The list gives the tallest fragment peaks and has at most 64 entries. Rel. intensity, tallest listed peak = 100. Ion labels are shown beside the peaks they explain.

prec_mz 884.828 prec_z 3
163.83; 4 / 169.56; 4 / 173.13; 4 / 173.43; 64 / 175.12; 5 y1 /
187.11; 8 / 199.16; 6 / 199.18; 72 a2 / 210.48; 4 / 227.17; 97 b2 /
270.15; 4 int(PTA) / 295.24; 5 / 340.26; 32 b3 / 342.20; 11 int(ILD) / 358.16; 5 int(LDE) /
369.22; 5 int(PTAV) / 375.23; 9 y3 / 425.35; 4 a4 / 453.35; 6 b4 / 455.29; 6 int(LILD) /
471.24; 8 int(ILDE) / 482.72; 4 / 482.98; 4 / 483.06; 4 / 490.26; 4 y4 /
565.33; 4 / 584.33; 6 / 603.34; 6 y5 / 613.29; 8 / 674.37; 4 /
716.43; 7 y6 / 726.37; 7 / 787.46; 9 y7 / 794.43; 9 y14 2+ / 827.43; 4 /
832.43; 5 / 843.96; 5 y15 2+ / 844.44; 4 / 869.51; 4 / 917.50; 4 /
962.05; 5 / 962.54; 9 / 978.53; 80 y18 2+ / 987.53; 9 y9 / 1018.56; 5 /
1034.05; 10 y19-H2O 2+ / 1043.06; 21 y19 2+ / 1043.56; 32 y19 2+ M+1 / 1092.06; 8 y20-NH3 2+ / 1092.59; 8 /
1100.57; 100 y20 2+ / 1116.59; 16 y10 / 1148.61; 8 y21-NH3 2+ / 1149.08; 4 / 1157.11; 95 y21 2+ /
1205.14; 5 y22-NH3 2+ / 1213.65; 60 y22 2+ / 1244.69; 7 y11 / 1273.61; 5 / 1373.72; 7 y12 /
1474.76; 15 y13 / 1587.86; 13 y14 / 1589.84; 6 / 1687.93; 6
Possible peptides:
- LLILDEPTAVLTEKEAEALLDSIR: firm
Calculated monoisotopic mass: 2651.4633 Da | Bond coverage: 18 of 23 | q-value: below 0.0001 | Source protein: Sugar ABC transporter ATP-binding protein (WMQ36_17745, A0ABV1D8V5)

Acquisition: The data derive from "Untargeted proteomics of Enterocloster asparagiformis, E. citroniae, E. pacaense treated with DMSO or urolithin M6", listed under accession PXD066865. Conditions of this sample: material: cell lysate; treatment: vehicle (DMSO); time: 4 h. Digest: trypsin. Which instrument? Orbitrap Fusion.